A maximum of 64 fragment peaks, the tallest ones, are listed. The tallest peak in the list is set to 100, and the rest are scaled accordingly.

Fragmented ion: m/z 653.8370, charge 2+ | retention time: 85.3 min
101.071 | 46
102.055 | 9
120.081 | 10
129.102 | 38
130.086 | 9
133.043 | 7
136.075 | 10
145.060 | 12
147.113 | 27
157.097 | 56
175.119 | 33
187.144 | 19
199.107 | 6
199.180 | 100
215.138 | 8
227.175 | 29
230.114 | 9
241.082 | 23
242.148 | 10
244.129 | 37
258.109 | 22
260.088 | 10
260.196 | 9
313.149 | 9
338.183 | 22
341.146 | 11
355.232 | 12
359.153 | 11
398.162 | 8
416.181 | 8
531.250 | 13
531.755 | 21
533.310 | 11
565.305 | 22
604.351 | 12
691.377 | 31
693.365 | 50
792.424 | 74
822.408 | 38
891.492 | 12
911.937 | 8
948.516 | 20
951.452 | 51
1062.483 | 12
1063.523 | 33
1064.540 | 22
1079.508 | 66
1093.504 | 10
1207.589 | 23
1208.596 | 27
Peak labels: 147.11 y1, 260.20 y2, 533.31 y4, 604.35 y5, 691.38 y6, 792.42 y7, 891.49 y8, 948.52 y9, 1207.59 y12, 157.10 b2, 244.13 b3, 359.15 b4, 416.18 b5, 130.09 y1-NH3, 341.15 b4-H2O, 398.16 b5-H2O, 129.10 a2, 260.09 internal GSN(+0.98), 133.04 imm C(cam), 1208.60 y12 13C
Top hit: VGSN(+0.98)GVTSAC(+57.02)LIK
Reliability: 0.98
Alternatives: none close
Chemical formula: C54H95N15O20S | Calculated mass: 1305.6599 Da | Precursor error: -0.3 ppm | Matched intensity: 37% | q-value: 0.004 | Protein: Uncharacterized protein (THAPSDRAFT_25918, B8BQH4) | Observed mass: 1305.659 Da

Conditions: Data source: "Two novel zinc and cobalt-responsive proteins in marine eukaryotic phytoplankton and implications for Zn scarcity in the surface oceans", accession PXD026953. Recorded for this sample: organism: Thalassiosira pseudonana; strain: CCMP1335; material: whole cells; treatment: zinc added (no cobalt); time: log phase; medium: EDTA-buffered trace metal seawater medium. The protein sample was treated with trypsin for digestion. Spectra from Q Exactive.